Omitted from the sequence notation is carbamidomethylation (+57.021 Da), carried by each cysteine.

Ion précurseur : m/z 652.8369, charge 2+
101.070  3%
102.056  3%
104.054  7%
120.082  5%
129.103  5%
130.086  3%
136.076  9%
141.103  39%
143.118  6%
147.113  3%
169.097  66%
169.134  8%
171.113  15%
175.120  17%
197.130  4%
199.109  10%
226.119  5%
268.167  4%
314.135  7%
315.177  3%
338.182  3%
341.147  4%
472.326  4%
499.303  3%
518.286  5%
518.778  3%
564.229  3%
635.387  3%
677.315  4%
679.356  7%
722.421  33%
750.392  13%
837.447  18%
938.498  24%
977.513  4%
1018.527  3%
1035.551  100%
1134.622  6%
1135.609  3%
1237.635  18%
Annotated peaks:
| m/z | ion |
|---|---|
| 175.120 | y1 |
| 679.356 | y6 |
| 750.392 | y7 |
| 977.513 | y9 |
| 199.109 | b2 |
| 171.113 | a2 |
| 101.070 | imm. Q |
| 102.056 | imm. E |
| 120.082 | imm. F |
Shortlist:
* TPENIAAAFQSR - very likely
Elemental formula: C56H89N17O19
Theoretical neutral mass: 1303.6521 Da
Mass error: +5.5 ppm
Backbone bonds with an ion: 5 of 11
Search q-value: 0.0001
Protein: tRNA N6-adenosine threonylcarbamoyltransferase (tsaD, A0AA87NKI7)
Neutral mass: 1303.659 Da
Order not shown by the fragments: T1-P2, N4-I5, A7-S11

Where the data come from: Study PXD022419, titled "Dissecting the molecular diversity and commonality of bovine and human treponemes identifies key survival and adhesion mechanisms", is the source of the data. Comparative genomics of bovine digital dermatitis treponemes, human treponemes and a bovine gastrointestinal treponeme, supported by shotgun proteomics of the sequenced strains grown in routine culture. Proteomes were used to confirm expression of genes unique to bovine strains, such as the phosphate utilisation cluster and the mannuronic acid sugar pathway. Conditions of this sample: organism: Treponema sp. T19; material: cell pellet. Digested with trypsin. MS/MS acquired on Q Exactive.